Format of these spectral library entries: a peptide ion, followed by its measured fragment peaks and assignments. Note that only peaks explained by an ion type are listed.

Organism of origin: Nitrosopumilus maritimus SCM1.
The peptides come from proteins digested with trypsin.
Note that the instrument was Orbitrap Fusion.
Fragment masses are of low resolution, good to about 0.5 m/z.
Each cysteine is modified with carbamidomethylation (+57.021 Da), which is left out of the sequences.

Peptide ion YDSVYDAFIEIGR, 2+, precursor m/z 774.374
175.2 (1760) (y1)
215.1 (1794) (y2-NH3)
279.1 (2786) (b2)
348.1 (3298) (b3-H2O)
366.2 (2554) (b3)
447.2 (1649) (b4-H2O)
587.4 (1537) (y5)
734.4 (3291) (y6)
805.5 (3872) (y7)
806.5 (1956) (y7 iso1)
920.6 (5527) (y8)
921.5 (1615) (y8 iso1)
1083.6 (10000) (y9)
1084.6 (3999) (y9 iso1)
1182.7 (1687) (y10)
1269.7 (1665) (y11)
Probability: 99%